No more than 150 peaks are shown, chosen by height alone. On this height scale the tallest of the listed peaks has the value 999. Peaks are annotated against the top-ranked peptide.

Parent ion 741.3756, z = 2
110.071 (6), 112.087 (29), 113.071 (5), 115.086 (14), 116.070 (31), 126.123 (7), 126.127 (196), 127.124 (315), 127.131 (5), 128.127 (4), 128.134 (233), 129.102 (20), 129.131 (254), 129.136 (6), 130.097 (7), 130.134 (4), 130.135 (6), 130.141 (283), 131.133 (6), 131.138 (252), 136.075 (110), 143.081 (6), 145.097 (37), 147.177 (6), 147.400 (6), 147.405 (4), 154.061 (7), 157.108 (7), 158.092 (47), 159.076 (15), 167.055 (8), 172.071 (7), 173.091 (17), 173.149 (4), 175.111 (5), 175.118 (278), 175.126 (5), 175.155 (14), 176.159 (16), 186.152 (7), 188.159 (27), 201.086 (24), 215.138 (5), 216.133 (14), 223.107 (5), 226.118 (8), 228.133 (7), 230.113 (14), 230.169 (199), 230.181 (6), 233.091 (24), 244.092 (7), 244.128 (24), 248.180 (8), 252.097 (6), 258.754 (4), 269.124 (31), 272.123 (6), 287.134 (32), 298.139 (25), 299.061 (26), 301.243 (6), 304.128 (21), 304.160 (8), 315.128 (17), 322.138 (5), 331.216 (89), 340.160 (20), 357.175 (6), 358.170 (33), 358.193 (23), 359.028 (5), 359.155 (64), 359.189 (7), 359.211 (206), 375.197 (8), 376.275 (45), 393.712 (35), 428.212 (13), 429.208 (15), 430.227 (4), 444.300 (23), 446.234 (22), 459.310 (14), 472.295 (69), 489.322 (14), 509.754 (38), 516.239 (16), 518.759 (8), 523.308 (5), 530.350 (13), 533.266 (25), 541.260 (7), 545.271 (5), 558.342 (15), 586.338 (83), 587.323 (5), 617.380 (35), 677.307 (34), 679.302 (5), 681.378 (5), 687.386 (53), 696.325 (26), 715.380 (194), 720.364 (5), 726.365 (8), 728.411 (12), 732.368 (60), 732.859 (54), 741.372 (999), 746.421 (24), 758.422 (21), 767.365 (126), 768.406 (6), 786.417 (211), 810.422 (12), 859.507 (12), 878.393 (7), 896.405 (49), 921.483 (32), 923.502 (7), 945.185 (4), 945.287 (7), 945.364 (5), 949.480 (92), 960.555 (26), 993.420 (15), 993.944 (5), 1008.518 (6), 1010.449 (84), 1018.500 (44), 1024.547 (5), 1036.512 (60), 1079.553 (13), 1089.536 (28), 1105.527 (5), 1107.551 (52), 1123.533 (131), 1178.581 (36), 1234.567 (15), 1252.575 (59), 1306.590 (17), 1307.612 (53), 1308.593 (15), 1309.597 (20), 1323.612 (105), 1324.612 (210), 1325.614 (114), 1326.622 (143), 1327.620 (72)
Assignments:
175.118  y1 +R
304.160  y2 +E
375.197  y3 +A
446.234  y4 +A
533.266  y5 +S
696.325  y6 +Y
767.365  y7 +A
896.405  y8 +E
1010.449  y9 +N
1123.533  y10 +L
359.211  b1 +(+229.16)-E
472.295  b2 +L
586.338  b3 +N
715.380  b4 +E
786.417  b5 +A
949.480  b6 +Y
1036.512  b7 +S
1107.551  b8 +A
1178.581  b9 +A
157.108  y1-H2O
158.092  y1-NH3
287.134  y2-NH3
358.170  y3-NH3
429.208  y4-NH3
516.239  y5-NH3
679.302  y6-NH3
878.393  y8-H2O
993.420  y9-NH3
1105.527  y10-H2O
768.406  b5-H2O
1018.500  b7-H2O
1089.536  b8-H2O
331.216  a1
444.300  a2
558.342  a3
687.386  a4
758.422  a5
921.483  a6
1008.518  a7
1079.553  a8
732.368  precursor-H2O 2+
732.859  precursor-NH3 2+
741.372  precursor 2+
115.086  int(AA-CO)
143.081  int(AA)
159.076  int(SA)
173.091  int(EA-CO)
201.086  int(EA)
228.133  int(LN)
230.113  int(SAA)
244.092  int(NE)
272.123  int(AAE)
304.128  int(AYS-H2O)
315.128  int(NEA)
322.138  int(AYS)
357.175  int(LNE)
359.155  int(SAAE)
428.212  int(LNEA)
112.087  imm R-NH3
136.075  imm Y
230.169  intact tag
126.123  reporter
126.127  reporter
127.124  reporter
127.131  reporter
128.127  reporter
128.134  reporter
129.131  reporter
129.136  reporter
130.134  reporter
130.135  reporter
130.141  reporter
131.133  reporter
131.138  reporter
Rank 1: (+229.16)-ELNEAYSAAER (prob. 99%)
PTMs: a TMT 6/10/11-plex tag on the N-terminus
Formula: C60[13C]4H101N16[15N]O23
Theoretical neutral mass: 1480.7361 Da
Backbone bonds with an ion: 10 of 10
Protein match: Uncharacterized protein (CHLRE_03g199871v5, A0A2K3DZJ7)
Organism: Chlamydomonas reinhardtii
Precursor neutral mass: 1480.737 Da

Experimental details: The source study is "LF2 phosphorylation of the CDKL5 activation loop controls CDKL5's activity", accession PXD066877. The origin of the sample is Chlamydomonas reinhardtii. Experimental condition: method: TMT 6-plex, Q Exactive Plus. The protease used was trypsin. Spectra were acquired by HCD fragmentation.